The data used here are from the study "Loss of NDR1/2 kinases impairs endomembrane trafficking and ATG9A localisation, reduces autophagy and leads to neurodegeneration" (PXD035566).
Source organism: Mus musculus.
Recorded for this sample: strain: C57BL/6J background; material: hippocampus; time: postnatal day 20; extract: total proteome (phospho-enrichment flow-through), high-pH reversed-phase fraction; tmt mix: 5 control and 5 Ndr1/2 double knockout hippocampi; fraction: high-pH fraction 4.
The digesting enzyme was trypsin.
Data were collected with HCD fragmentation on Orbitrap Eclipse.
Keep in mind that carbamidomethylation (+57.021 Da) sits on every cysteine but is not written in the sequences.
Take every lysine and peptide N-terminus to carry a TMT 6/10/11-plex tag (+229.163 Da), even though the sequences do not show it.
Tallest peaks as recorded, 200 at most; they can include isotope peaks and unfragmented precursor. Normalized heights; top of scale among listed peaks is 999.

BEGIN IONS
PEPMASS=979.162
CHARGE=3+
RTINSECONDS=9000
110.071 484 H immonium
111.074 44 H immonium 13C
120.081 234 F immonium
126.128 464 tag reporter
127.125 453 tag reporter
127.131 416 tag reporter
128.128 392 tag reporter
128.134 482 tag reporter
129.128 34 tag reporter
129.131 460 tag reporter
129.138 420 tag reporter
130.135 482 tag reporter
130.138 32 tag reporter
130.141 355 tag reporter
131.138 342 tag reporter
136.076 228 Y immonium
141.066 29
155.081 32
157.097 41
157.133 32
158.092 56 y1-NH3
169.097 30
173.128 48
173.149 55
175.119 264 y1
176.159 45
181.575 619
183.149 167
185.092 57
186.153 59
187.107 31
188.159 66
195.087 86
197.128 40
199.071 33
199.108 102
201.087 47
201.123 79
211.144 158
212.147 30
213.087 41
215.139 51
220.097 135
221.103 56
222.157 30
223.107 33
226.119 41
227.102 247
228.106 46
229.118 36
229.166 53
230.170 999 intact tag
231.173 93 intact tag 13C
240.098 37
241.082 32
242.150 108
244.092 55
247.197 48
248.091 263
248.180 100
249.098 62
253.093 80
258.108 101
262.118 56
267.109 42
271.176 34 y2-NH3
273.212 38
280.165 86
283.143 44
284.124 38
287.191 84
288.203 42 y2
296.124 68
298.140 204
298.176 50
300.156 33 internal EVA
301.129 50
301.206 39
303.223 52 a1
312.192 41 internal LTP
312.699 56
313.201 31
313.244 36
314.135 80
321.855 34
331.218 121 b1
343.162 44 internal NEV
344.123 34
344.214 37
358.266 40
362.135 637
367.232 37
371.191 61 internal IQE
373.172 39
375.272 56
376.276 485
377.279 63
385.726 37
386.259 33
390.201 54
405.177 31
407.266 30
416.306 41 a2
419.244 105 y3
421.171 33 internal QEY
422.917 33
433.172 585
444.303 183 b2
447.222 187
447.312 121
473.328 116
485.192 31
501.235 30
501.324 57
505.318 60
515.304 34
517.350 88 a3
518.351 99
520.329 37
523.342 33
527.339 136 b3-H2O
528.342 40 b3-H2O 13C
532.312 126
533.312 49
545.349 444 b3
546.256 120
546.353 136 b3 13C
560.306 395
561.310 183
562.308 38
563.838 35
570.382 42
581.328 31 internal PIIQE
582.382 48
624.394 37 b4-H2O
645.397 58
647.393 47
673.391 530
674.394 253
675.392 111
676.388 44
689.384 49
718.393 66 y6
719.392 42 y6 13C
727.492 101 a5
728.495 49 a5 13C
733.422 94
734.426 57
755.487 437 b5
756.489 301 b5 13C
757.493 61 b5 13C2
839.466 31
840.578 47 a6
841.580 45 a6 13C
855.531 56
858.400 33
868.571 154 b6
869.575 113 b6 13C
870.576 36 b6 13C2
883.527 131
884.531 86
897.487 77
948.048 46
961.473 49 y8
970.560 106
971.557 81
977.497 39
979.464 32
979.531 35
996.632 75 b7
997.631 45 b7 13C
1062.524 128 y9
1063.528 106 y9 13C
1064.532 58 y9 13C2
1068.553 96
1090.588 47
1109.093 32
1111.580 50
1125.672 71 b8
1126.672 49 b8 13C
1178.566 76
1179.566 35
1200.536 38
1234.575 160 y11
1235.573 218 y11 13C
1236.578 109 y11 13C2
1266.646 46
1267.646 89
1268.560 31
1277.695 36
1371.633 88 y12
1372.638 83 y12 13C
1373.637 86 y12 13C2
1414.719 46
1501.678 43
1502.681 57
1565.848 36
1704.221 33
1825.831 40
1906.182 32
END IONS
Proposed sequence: TLTPIIQEYFEHGDTNEVAEMLR
ID confidence: almost certain
Modified residues: only the fixed ones
Calculated monoisotopic mass: 2934.4636 Da
Matched intensity: 49%
Bonds covered: 15 of 22
Organism: Mus musculus
Neutral mass: 2934.464 Da
Order not fixed by the main ion series: P4-I5, Y9-E11, G13-D14, N16-E17, V18-E20